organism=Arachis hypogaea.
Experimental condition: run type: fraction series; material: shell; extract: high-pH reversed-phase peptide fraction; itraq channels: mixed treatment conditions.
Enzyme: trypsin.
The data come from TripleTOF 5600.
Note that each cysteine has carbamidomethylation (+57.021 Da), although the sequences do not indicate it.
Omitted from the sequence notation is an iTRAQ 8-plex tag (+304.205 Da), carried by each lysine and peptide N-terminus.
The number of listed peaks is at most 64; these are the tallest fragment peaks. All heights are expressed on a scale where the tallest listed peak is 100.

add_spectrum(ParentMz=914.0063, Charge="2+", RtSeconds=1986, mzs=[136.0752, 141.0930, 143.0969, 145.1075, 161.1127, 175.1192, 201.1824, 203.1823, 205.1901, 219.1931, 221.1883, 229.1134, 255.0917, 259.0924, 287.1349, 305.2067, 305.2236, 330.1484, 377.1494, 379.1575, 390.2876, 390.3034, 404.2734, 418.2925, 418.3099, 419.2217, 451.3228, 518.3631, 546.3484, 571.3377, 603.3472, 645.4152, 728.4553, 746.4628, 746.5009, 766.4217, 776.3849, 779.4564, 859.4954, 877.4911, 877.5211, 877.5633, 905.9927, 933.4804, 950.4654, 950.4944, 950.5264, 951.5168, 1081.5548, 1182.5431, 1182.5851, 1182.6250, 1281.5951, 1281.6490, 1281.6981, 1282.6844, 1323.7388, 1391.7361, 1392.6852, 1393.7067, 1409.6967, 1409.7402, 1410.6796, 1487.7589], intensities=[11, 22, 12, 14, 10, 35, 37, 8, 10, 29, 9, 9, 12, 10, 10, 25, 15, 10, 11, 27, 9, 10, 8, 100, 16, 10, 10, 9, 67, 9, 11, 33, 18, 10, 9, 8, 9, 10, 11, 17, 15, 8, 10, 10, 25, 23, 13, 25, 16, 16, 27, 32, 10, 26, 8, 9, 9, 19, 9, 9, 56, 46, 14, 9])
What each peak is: 175.1192: y1, 603.3472: y5, 766.4217: y6, 950.4944: y8, 1081.5548: y9, 1182.5851: y10, 1281.6490: y11, 1409.6967: y12, 418.2925: b1, 546.3484: b2, 645.4152: b3, 746.4628: b4, 877.5211: b5, 1323.7388: b9, 287.1349: y2-NH3, 933.4804: y8-NH3, 1392.6852: y12-NH3, 728.4553: b4-H2O, 859.4954: b5-H2O, 1393.7067: b10-NH3, 390.3034: a1, 518.3631: a2, 330.1484: TMP internal, 136.0752: Y immonium
Rank 1: LQVTMPSYVSLER
ID confidence: very strong, 99%
Monoisotopic mass: 1825.9915 Da
Share of listed intensity explained: 47%
Cleavages seen: 9 of 12
Measured neutral mass: 1825.998 Da
Order not fixed by the main ion series: P6-S7, S10-E12